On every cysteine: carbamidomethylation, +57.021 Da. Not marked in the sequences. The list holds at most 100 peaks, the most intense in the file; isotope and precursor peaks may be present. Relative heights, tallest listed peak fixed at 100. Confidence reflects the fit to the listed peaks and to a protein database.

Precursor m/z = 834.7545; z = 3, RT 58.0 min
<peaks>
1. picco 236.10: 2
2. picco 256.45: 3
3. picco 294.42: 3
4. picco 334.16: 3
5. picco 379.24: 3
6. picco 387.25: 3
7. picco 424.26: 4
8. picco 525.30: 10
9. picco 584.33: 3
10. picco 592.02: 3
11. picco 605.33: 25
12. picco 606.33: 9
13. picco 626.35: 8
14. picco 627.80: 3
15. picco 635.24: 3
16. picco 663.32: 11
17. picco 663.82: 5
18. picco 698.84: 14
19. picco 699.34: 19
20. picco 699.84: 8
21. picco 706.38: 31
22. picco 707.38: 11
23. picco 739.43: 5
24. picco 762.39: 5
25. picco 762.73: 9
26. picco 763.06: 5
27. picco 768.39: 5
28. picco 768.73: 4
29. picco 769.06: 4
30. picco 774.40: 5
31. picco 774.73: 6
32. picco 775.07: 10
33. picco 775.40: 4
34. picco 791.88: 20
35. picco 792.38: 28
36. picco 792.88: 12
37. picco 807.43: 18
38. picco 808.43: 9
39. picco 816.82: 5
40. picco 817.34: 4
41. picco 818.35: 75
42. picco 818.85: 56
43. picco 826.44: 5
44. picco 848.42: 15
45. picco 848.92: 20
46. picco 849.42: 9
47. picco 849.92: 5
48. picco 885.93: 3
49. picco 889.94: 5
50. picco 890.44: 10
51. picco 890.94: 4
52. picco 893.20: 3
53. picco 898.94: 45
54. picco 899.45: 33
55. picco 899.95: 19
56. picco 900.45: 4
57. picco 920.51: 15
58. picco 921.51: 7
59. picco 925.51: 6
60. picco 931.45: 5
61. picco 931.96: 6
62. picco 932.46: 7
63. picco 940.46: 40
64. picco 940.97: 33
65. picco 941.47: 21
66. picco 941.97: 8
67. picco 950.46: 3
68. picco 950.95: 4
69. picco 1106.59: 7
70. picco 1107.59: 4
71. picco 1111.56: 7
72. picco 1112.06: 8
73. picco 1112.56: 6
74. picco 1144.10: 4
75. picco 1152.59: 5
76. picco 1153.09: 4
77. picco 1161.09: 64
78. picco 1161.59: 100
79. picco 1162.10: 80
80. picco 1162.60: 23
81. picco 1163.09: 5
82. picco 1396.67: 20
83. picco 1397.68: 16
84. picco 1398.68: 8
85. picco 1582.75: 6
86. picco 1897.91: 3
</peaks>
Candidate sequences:
* IIDELNNQQADAAWITTPLNVY, 90%
Modified residues: none
Backbone bonds with an ion: 7 of 21
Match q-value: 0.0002
Species: Staphylococcus aureus
Residues whose order the peaks leave open: I1-L5, N6-Q8, Q9-A13, P18-Y22
Peak labels: 605.33 y5, 706.38 y6, 807.43 y7, 920.51 y8, 1106.59 y9, 584.33 b5, 940.46 b8, 1396.67 b13, 1582.75 b14, 1897.91 b17, 424.26 int PLNV, 606.33 y5 isotope, 707.38 y6 isotope, 808.43 y7 isotope, 921.51 y8 isotope, 941.47 b8 isotope, 1107.59 y9 isotope, 1397.68 b13 isotope, 1398.68 b13 2nd isotope

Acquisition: Material from Staphylococcus aureus was analysed. Protein cleavage by trypsin. Spectra from LTQ Orbitrap, fragmentation method CID.